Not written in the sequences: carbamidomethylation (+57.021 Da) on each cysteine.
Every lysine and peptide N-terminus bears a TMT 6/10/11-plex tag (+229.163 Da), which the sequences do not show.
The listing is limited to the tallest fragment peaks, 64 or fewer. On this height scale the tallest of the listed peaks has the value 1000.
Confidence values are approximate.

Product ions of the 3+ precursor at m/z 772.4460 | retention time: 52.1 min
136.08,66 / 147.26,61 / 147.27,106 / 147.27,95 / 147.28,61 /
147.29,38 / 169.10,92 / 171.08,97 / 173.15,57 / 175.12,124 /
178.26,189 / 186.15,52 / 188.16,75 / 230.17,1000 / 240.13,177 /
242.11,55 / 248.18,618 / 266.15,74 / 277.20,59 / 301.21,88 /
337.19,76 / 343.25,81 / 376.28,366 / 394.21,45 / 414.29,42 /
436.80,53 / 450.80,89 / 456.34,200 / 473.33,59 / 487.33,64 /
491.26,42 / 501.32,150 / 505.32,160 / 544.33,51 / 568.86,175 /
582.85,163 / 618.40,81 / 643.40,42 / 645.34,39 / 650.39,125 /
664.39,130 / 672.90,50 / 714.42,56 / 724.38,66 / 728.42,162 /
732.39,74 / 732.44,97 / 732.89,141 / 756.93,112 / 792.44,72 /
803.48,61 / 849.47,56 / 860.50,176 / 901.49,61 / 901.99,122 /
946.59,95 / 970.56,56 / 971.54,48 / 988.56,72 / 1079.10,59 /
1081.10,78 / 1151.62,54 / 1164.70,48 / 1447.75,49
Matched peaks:
* 136.08 = Y immonium
* 230.17 = intact tag
* 301.21 = b1
* 376.28 = y1
* 414.29 = b2
* 450.80 = b4^2
* 501.32 = b5^2
* 505.32 = y2
* 582.85 = b6^2
* 618.40 = y3
* 664.39 = b7^2
* 728.42 = b8^2
* 732.44 = y4
* 756.93 = b9^2
* 792.44 = b10^2
* 803.48 = y5
* 849.47 = b11^2
* 860.50 = y6
* 970.56 = y7-H2O
* 971.54 = y7-NH3
* 988.56 = y7
* 1151.62 = y8
* 1164.70 = b6
Best hit: ALKETYYQGANLEK (prob. 0.99)
Modifications: only the fixed ones
Error: +0.9 ppm
Matched intensity: 46%
Backbone bonds with an ion: 12 of 13
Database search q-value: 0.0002
Observed mass: 2314.316 Da
Order not fixed by the main ion series: K3-E4

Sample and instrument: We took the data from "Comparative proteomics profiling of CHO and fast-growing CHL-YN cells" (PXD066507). Sample species: Cricetulus griseus. The proteins were cleaved with trypsin. Spectra were acquired by HCD fragmentation; the instrument was Orbitrap Fusion Lumos.